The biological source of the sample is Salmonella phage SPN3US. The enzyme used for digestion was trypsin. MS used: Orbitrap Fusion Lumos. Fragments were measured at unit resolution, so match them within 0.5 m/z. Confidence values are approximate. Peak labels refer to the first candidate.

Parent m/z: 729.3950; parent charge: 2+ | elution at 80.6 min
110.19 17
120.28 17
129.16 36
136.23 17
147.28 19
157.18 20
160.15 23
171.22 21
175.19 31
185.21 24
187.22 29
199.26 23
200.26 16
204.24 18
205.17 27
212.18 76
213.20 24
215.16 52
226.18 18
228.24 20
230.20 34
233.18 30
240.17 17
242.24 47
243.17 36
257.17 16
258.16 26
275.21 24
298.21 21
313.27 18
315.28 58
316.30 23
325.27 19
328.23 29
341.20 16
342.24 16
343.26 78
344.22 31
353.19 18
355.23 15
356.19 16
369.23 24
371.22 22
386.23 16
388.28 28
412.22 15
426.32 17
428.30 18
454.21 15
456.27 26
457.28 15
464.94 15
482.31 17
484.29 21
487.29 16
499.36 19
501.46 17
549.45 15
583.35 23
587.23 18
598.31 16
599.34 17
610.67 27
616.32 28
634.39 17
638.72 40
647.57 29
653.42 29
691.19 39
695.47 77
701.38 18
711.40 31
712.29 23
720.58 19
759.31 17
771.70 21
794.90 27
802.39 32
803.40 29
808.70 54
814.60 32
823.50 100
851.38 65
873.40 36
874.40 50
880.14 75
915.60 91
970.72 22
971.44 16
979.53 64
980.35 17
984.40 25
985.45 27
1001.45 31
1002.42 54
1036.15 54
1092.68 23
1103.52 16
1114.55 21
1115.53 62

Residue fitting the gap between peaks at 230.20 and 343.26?
Difference 113.06, in line with leucine or isoleucine (L/I) (residue mass 113.08).

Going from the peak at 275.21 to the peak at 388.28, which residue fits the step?
The gap amounts to 113.07; the matching residue is leucine or isoleucine (L/I) at residue mass 113.08.

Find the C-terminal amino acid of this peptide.
That is lysine (K).

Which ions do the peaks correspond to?
y2 at 204.24 | y3 at 275.21 | y4 at 388.28 | y5 at 487.29 | y6 at 616.32 | y8 at 802.39 | y9 at 873.40 | y10 at 1002.42 | y11 at 1115.53 | b3 at 230.20 | b4 at 343.26 | b5 at 456.27 | b10 at 971.44 | y4-NH3 at 371.22 | y6-H2O at 598.31 | y6-NH3 at 599.34 | y10-NH3 at 985.45 | a5 or y9-H2O 2+ at 428.30 | prec-H2O 2+ at 720.58

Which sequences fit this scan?
ASAIIEAADEVLAGK, probability 0.99

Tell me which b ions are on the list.
b3, b4, b5 and b10.